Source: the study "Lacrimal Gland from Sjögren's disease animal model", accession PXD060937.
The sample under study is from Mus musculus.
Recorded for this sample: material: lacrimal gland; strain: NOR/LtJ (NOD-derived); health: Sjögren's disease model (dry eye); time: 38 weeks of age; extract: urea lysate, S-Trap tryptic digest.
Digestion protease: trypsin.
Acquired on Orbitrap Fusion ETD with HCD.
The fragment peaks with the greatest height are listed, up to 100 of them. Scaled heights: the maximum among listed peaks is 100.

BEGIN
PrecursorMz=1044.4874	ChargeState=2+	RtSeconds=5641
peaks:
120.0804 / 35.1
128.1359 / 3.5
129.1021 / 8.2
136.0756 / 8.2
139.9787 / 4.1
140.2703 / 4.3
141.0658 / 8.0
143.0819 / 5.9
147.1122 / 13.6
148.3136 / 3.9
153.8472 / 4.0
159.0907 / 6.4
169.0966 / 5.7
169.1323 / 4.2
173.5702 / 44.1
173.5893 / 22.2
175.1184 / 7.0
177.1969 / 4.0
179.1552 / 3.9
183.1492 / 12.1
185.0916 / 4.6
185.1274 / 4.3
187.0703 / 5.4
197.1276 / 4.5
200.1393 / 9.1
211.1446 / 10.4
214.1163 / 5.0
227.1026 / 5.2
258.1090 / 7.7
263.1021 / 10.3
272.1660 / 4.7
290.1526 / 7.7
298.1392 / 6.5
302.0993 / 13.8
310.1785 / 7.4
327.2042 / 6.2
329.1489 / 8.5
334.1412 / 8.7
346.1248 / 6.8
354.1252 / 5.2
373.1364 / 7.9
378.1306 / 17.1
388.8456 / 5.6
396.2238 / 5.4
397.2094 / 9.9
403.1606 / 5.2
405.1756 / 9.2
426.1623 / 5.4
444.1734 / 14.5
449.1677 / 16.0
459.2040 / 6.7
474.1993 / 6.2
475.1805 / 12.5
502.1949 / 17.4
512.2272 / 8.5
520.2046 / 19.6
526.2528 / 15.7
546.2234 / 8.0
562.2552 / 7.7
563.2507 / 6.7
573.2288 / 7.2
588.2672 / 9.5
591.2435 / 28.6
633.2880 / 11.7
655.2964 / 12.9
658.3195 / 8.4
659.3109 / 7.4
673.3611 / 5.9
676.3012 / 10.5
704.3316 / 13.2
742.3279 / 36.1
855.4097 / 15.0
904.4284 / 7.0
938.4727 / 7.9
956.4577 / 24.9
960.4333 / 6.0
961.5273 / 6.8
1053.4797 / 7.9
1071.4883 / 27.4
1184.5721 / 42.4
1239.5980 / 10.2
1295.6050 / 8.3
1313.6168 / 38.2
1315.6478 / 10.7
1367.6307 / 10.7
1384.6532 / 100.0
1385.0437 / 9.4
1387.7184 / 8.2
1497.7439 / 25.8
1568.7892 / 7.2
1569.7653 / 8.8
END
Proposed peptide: AAFDDAIAELDTLSEESYK [almost certain]
Formula: C91H138N20O36
Share of listed intensity explained: 60%
Cleavages seen: 17 of 18
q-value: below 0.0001
Measured neutral mass: 2086.960 Da
Fragment annotation:
ion	m/z
immonium F	120.0804
y1-H2O	129.1021
immonium Y	136.0756
b2	143.0819
y1	147.1122
int(AI)	185.1274
int(DA)	187.0703
int(FD)	263.1021
b3	290.1526
int(DDA)	302.0993
y2	310.1785
int(AFD)	334.1412
int(SEE)	346.1248
int(FDD)	378.1306
y3	397.2094
b4	405.1756
int(AFDD)	449.1677
b5-H2O	502.1949
b5	520.2046
y4	526.2528
a6	563.2507
b6-H2O	573.2288
b6	591.2435
y5	655.2964
b7	704.3316
y6	742.3279
y7	855.4097
y8	956.4577
y9-H2O	1053.4797
y9	1071.4883
y10	1184.5721
y11-H2O	1295.6050
y11	1313.6168
y12-NH3	1367.6307
y12	1384.6532
y13	1497.7439
y14	1568.7892